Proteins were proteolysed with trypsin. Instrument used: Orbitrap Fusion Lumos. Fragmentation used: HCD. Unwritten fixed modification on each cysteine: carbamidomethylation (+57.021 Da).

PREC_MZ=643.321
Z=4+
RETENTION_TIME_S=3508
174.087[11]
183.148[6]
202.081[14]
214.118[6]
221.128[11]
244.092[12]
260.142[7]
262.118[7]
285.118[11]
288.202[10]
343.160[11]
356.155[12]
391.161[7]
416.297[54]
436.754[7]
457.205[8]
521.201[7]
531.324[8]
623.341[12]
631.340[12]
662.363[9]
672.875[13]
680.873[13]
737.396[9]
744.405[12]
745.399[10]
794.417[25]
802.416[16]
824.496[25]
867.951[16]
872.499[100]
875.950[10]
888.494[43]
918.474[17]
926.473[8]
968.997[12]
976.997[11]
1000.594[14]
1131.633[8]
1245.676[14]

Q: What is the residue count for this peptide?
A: It has 22 residues.

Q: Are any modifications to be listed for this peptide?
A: Yes, it is modified: oxidation on M5.

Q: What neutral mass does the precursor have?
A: 2569.255 Da. Working: subtract the proton mass 1.00728 from the m/z, then multiply by 4.

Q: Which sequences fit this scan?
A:
1. NSTAM(+15.99)LTTFNEVNMKPIMDLRK (99%)

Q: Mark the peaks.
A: 416.297: y_3, 531.324: y_4, 662.363: y_5, 872.499: y_7, 436.754: y_7^2, 1000.594: y_8, 1131.633: y_9, 1245.676: y_10, 623.341: y_10^2, 672.875: y_11^2, 737.396: y_12^2, 794.417: y_13^2, 867.951: y_14^2, 918.474: y_15^2, 968.997: y_16^2, 202.081: b_2, 521.201: b_5, 285.118: b_3-H2O, 356.155: b_4-H2O, 457.205: b_5-CH4SO, 174.087: a_2, 214.118: int(VN), 244.092: int(NE), 260.142: int(MK), 262.118: int(FN), 343.160: int(NEV), 391.161: int(FNE)

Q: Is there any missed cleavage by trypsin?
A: 1, C-terminal to R21.

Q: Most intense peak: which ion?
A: m/z 872.499 is identified as y_7, representing the last 7 residues (PIMDLRK), charge 1+.

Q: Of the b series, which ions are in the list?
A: b2 and b5.

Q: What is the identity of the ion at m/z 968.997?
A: m/z 968.997 corresponds to y_16^2, i.e. the last 16 residues (TTFNEVNMKPIMDLRK), charge 2+.